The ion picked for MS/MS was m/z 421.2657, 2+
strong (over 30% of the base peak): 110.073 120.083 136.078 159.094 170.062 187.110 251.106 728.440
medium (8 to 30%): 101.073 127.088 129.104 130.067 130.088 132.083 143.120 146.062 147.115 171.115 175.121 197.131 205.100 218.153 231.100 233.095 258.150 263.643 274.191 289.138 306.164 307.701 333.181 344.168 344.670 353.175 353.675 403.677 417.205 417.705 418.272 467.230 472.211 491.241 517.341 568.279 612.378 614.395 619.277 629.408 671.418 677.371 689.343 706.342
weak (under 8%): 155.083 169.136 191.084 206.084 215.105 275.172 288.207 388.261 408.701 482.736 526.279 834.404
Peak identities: 147.115 y1 +K, 218.153 y2 +A, 418.272 y4 +SI, 517.341 y5 +V, 614.395 y6 +P, 307.701 y6++, 671.418 y7 +G, 728.440 y8 +G, 171.115 b2 +LG, 129.104 y1-H2O, 130.088 y1-NH3, 143.120 a2
Assignment: LGGPVSIAK
Reliability: firm, 99%
Other candidates: none
Modified residues: none | Precursor mass error: +11.8 ppm | Cleavages seen: 7 of 8

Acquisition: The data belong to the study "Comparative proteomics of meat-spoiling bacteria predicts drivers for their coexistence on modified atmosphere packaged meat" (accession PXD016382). Sample conditions: material: bacterial cells; medium: meat simulation medium; time: exponential growth phase. Proteolytic enzyme: trypsin. Spectra were recorded on Q Exactive HF-X using HCD fragmentation.